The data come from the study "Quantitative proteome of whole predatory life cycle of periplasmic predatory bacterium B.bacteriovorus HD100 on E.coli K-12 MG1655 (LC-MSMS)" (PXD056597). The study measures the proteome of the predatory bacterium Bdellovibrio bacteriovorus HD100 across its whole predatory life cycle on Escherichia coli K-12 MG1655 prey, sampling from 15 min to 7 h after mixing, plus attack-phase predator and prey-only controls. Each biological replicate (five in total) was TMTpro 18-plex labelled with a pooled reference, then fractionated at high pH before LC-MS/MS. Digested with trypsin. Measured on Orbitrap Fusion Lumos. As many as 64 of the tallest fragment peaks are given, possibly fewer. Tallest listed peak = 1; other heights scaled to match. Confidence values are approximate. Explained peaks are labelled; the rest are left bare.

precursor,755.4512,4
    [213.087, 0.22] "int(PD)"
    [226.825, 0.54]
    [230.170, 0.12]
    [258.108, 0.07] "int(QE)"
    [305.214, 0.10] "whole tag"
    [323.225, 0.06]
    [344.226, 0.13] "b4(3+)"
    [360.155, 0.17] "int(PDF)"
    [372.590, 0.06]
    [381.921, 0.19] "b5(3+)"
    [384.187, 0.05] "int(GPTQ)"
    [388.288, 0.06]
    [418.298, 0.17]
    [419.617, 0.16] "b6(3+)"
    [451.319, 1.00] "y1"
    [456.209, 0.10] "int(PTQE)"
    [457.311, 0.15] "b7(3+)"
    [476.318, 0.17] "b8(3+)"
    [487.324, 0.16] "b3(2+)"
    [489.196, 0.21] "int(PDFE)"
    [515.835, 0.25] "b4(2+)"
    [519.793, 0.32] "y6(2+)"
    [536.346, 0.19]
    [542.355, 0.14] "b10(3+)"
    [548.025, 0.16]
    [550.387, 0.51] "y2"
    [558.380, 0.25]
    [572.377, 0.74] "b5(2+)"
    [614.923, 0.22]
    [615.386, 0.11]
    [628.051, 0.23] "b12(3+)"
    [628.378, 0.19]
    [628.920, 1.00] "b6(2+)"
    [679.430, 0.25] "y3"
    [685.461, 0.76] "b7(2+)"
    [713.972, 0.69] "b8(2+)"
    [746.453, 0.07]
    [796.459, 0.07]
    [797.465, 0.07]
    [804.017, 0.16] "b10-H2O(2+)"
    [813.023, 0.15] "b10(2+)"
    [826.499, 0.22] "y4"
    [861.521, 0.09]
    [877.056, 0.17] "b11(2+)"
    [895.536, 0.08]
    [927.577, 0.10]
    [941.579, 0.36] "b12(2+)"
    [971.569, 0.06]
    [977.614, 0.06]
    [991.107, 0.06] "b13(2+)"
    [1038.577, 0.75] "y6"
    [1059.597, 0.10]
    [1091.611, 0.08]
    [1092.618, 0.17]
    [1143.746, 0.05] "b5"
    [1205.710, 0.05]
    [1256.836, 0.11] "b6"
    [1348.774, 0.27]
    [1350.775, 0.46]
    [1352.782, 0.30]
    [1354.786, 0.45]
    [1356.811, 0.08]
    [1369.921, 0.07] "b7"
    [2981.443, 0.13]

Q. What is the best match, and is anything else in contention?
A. (tmtpro)-K(tmtpro)VHGLILGPTQEVPDFEVK(tmtpro)
Reliability: confident, 99%

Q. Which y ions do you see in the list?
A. y1, y2, y3, y4 and y6.

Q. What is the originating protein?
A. Replication restart protein PriA (priA, Q6MGZ0), residues 43 to 61.

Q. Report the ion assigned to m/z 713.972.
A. The peak at m/z 713.972 is assigned to b8(2+), which represents the first 8 residues (KVHGLILG), charge 2+.